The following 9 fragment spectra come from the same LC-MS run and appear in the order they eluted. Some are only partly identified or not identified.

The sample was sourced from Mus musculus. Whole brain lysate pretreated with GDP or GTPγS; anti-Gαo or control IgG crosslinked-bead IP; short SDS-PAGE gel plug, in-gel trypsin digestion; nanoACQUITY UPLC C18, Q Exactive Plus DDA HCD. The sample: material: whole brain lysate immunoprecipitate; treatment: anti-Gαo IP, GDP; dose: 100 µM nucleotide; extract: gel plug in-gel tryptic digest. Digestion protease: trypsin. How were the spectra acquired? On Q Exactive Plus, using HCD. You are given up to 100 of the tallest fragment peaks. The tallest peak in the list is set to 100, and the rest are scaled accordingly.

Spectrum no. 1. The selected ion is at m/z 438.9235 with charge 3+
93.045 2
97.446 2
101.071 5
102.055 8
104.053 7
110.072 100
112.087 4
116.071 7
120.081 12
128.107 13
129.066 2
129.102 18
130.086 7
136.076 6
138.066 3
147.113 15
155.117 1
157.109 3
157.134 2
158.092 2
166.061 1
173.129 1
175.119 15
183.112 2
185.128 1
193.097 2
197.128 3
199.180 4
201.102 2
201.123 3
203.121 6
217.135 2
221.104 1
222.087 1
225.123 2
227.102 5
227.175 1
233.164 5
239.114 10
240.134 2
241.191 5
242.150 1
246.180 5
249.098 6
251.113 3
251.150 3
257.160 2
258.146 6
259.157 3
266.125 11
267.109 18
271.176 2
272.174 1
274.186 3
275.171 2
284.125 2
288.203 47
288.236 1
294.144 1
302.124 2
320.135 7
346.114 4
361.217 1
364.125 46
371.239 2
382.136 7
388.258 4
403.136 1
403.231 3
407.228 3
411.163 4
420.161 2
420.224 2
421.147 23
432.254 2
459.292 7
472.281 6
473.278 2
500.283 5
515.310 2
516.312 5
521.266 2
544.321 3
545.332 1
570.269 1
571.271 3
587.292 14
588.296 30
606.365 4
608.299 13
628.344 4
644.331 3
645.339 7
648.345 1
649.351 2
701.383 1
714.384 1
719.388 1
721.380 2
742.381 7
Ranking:
1) TRLEQNLALQK selected as M+1 - strong
Calculated monoisotopic mass: 1312.7463 Da | Share of listed intensity explained: 15% | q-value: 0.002 | Species: Mus musculus
Assignments: Imm-Q at 101.071, Imm-E at 102.055, Imm-R-NH3 at 112.087, y1-H2O at 129.102, y1-NH3 at 130.086, y1 at 147.113, y2-H2O at 257.160, y2-NH3 at 258.146, y2 at 275.171, b3 at 371.239, y3 at 388.258, y4 at 459.292, b4 at 500.283, b5 at 628.344, a6 at 714.384, b6 at 742.381

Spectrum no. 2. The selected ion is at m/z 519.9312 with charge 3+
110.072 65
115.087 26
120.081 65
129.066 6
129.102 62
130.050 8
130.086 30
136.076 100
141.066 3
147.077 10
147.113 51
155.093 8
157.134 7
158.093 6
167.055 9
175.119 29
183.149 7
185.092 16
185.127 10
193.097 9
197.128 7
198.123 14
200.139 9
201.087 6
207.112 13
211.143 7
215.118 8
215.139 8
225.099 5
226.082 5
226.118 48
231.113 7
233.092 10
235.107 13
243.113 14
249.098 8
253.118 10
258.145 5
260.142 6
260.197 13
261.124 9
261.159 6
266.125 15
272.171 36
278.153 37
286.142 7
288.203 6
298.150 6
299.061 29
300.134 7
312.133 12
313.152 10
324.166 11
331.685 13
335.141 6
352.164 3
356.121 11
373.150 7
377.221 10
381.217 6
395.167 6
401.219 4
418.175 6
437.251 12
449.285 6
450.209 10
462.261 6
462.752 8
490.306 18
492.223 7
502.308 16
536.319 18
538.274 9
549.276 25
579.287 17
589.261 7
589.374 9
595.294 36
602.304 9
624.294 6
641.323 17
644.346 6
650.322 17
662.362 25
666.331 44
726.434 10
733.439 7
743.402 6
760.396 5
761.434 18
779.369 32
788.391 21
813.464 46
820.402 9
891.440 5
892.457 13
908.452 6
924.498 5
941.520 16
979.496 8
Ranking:
1) HQALQ[Deamidated]AEIAGHEPR - strong
Calculated monoisotopic mass: 1556.7696 Da | Share of listed intensity explained: 25% | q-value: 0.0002 | Species: Mus musculus
Assignments: Imm-H at 110.072, y1-NH3 at 158.093, y1 at 175.119, b2-NH3 at 249.098, y4-NH3 2+ at 261.124, b2 at 266.125, y2 at 272.171, y5 2+ at 298.150, internal AGHE at 395.167, y3 at 401.219, y4 at 538.274, b5 at 579.287, y5 at 595.294, y11-H2O 2+ at 602.304, b6 at 650.322, y6 at 666.331, b7 at 779.369, y8-NH3 at 891.440, b8 at 892.457, y8 at 908.452, y9 at 979.496

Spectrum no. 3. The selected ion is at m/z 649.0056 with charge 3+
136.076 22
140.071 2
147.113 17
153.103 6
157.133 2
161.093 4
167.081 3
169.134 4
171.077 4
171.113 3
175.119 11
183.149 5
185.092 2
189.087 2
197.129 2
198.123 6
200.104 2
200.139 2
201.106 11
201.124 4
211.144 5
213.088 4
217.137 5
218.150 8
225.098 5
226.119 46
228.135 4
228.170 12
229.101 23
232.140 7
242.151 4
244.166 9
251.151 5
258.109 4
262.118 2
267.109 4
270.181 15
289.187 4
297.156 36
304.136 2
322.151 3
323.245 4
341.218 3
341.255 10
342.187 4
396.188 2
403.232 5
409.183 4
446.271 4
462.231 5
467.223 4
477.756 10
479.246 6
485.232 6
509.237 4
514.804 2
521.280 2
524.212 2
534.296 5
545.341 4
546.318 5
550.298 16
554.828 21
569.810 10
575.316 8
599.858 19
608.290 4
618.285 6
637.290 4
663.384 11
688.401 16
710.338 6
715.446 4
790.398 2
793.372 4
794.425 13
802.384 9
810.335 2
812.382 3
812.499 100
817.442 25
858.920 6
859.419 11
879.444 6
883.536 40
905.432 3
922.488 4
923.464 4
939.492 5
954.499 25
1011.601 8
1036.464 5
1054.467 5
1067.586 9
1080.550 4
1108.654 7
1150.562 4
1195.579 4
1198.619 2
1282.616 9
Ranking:
1) VKLPSHSDGTQMIFNAAK selected as M+1 - very strong
Calculated monoisotopic mass: 1942.9935 Da | Share of listed intensity explained: 20% | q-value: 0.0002 | Species: Mus musculus
Assignments: y1 at 147.113, y2-H2O at 200.139, y2-NH3 at 201.124, b2-NH3 at 211.144, y2 at 218.150, b2 at 228.170, y3 at 289.187, b3-H2O at 323.245, b3 at 341.255, y4 at 403.232, y5 at 550.298, y6 at 663.384, y13 2+ at 710.338, y15-H2O 2+ at 793.372, y7 at 794.425, y15 2+ at 802.384, y16 2+ at 858.920, y16 2+ isotope at 859.419, y8 at 922.488, y10 at 1080.550, y11 at 1195.579, y12 at 1282.616

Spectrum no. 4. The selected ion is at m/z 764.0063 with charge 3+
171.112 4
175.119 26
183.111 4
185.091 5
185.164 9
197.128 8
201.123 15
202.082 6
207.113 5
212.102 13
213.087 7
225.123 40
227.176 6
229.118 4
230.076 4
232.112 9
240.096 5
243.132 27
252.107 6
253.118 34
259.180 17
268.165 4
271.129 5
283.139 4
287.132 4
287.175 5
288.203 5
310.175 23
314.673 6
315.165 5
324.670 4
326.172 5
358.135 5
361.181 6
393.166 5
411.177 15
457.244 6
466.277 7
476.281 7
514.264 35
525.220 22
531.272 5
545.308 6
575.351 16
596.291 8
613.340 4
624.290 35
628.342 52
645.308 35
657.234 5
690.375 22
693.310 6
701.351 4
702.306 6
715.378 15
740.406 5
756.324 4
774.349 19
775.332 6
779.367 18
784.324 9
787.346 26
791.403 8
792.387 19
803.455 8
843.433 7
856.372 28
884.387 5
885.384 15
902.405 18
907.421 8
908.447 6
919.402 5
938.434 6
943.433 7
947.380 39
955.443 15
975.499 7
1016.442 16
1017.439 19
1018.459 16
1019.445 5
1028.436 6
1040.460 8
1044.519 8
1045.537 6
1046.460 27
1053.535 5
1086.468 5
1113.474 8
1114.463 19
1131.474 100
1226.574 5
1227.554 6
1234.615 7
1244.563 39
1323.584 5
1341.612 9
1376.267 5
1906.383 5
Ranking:
1) SWHNVYC[Carbamidomethyl]VINN[Deamidated]QEMGFYK - weak
2) SWHNVYC[Carbamidomethyl]VIN[Deamidated]NQEMGFYK - very weak
The fragments leave the site open.
Species: Mus musculus
Assignments, assuming the first: internal NN[Deamidated]-CO at 202.082, internal NN[Deamidated] at 230.076, internal HN at 252.107, y2 at 310.175, internal NN[Deamidated]Q at 358.135, b3-H2O at 393.166, b3 at 411.177, y3 at 457.244, y4 at 514.264, b4 at 525.220, a5 at 596.291, b5 at 624.290, y5 at 645.308, y6-H2O at 756.324, y6 at 774.349, b6 at 787.346, y7-H2O at 884.387, y7-NH3 at 885.384, y7 at 902.405, b7 at 947.380, y8 at 1017.439, a8 at 1018.459, b8-H2O at 1028.436, b8 at 1046.460, y9-H2O at 1113.474, y9-NH3 at 1114.463, y9 at 1131.474, y10-NH3 at 1227.554, y10 at 1244.563

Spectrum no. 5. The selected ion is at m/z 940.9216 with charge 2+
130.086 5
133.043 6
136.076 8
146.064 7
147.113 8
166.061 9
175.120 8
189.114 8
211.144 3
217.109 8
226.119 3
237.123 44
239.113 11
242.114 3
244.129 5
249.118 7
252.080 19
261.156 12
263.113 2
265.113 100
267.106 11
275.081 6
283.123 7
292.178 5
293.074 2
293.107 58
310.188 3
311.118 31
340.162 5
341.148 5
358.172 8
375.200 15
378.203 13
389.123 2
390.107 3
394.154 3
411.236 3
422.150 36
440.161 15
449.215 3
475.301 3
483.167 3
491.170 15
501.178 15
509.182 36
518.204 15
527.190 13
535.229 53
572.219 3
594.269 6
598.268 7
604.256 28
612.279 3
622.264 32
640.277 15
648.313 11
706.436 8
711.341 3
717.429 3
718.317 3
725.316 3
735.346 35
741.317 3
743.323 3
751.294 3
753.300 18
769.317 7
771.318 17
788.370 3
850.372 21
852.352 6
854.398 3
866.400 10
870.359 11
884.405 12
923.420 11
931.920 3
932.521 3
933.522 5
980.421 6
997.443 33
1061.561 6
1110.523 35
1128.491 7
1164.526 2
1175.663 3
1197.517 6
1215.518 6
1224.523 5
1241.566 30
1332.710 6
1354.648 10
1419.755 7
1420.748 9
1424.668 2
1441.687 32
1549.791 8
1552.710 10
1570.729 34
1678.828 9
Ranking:
1) [Delta:H(2)C(2)]-M[Oxidation]HESLMLFDSIC[Carbamidomethyl]NNK - strong
Calculated monoisotopic mass: 1879.8267 Da | Share of listed intensity explained: 59% | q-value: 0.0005 | Species: Mus musculus
Assignments: y1-NH3 at 130.086, Imm-C(cam) at 133.043, a1 at 146.064, y1 at 147.113, y2-NH3 at 244.129, y2 at 261.156, internal C[Carbamidomethyl]N at 275.081, a2 at 283.123, b2-H2O at 293.107, b2 at 311.118, y3-NH3 at 358.172, y3 at 375.200, internal C[Carbamidomethyl]NN at 389.123, b3-H2O at 422.150, b3 at 440.161, b4-H2O at 509.182, y4-NH3 at 518.204, b4 at 527.190, y4 at 535.229, y10-H2O 2+ at 612.279, b5-H2O at 622.264, b5 at 640.277, y5 at 648.313, y6-NH3 at 718.317, y6 at 735.346, a6 at 743.323, b6-H2O at 753.300, b6 at 771.318, y7 at 850.372, y14 2+ at 854.398, b7-H2O at 866.400, b7 at 884.405, p-H2O 2+ at 931.920, y8-NH3 at 980.421, y8 at 997.443, y9 at 1110.523, b9-H2O at 1128.491, b10-H2O at 1215.518, y10 at 1241.566, y11 at 1354.648, y12-NH3 at 1424.668, y12 at 1441.687, y13-H2O at 1552.710, y13 at 1570.729

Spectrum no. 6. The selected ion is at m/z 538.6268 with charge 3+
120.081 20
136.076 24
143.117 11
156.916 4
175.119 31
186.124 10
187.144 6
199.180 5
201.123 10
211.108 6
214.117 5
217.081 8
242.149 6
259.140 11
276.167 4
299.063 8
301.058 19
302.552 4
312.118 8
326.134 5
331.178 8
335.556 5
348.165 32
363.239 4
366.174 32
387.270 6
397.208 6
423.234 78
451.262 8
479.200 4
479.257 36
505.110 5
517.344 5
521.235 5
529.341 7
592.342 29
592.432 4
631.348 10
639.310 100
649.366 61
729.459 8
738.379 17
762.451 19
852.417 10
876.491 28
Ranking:
1) [Acetyl]-VSHLLGINVTDFTR - strong
Calculated monoisotopic mass: 1612.8573 Da | Share of listed intensity explained: 77% | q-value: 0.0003 | Species: Mus musculus
Assignments: Imm-F at 120.081, y1 at 175.119, internal NV-CO at 186.124, a2 at 201.123, b2-H2O at 211.108, internal NV at 214.117, internal TD at 217.081, y2-NH3 at 259.140, y2 at 276.167, b3-H2O at 348.165, b3 at 366.174, y3 at 423.234, b4 at 479.257, y4-NH3 at 521.235, b5 at 592.342, b6-H2O at 631.348, y5 at 639.310, b6 at 649.366, y6 at 738.379, b7 at 762.451, y7 at 852.417, b8 at 876.491

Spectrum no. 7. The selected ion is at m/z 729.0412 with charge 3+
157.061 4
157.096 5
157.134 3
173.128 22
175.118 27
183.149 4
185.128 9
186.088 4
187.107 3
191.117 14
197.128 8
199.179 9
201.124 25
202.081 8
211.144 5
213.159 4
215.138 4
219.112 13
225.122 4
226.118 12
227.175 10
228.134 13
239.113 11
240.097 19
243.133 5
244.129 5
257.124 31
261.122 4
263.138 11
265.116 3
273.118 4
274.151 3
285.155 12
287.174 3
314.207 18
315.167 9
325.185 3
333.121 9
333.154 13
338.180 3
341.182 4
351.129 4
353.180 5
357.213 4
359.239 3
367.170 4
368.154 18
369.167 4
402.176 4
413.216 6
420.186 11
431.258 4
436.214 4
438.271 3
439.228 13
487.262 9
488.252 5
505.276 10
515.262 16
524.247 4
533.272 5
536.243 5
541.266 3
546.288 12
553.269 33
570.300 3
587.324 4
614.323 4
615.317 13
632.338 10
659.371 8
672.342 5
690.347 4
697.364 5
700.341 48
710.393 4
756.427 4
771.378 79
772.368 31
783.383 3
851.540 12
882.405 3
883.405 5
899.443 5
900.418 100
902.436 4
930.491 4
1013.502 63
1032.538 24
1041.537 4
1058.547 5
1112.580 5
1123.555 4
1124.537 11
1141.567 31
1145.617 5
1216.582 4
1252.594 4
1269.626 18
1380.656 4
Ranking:
1) FANSLVGVQQQLQ[Deamidated]AFNTYR - very strong
Calculated monoisotopic mass: 2184.0964 Da | Share of listed intensity explained: 66% | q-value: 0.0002 | Species: Mus musculus
Assignments: internal VG at 157.096, internal SL-CO at 173.128, y1 at 175.118, internal AN at 186.088, a2 at 191.117, internal SL at 201.124, internal NS at 202.081, internal LV at 213.159, internal LQ[Deamidated]-CO at 215.138, b2 at 219.112, internal VQ at 228.134, internal LQ[Deamidated] at 243.133, internal QQ at 257.124, internal TY at 265.116, internal ANS at 273.118, internal GVQ at 285.155, internal NSL at 315.167, b3 at 333.154, y2 at 338.180, internal SLVG at 357.213, b4-H2O at 402.176, internal GVQQ at 413.216, b4 at 420.186, y3 at 439.228, a5 at 505.276, b5-H2O at 515.262, b5 at 533.272, y4-NH3 at 536.243, y4 at 553.269, b6-H2O at 614.323, b6-NH3 at 615.317, b6 at 632.338, b7-NH3 at 672.342, y11-H2O 2+ at 690.347, y5 at 700.341, y6 at 771.378, y7-H2O at 882.405, y7-NH3 at 883.405, y7 at 900.418, y8 at 1013.502, y9-H2O at 1123.555, y9-NH3 at 1124.537, y9 at 1141.567, y10-NH3 at 1252.594, y10 at 1269.626, y11-NH3 at 1380.656

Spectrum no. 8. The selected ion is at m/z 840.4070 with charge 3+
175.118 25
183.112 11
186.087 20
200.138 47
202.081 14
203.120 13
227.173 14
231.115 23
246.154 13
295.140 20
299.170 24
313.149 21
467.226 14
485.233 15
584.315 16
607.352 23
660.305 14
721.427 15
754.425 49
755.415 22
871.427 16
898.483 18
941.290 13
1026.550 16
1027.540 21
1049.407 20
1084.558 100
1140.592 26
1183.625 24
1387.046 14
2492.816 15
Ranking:
1) VMVENSDFTPSQVGC[Carbamidomethyl]LFTFLAR selected as M+1 - moderate
2) VMVEN[Deamidated]SDFTPSQVGC[Carbamidomethyl]LFTFLAR - very weak
The 1 Da shift has two readings: isotope or deamidation.
Species: Mus musculus
Assignments, assuming the first: y1 at 175.118, internal NS at 202.081, a2 at 203.120, b2 at 231.115, y2 at 246.154, internal PSQ-H2O at 295.140, internal PSQ at 313.149, y5 at 607.352, b6 at 660.305, y6 at 754.425, y8 at 1027.540, y9 at 1084.558, y10 at 1183.625

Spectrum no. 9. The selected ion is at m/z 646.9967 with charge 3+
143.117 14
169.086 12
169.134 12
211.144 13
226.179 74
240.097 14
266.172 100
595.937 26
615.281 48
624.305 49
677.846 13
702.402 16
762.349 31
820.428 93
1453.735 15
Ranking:
1) [Delta:H(2)C(2)]-LAM[Oxidation]QEFMILPVGASSFR - weak
Assignments: b2 at 211.144, b5 at 615.281, y6 at 624.305, b6 at 762.349, y8 at 820.428, y13 at 1453.735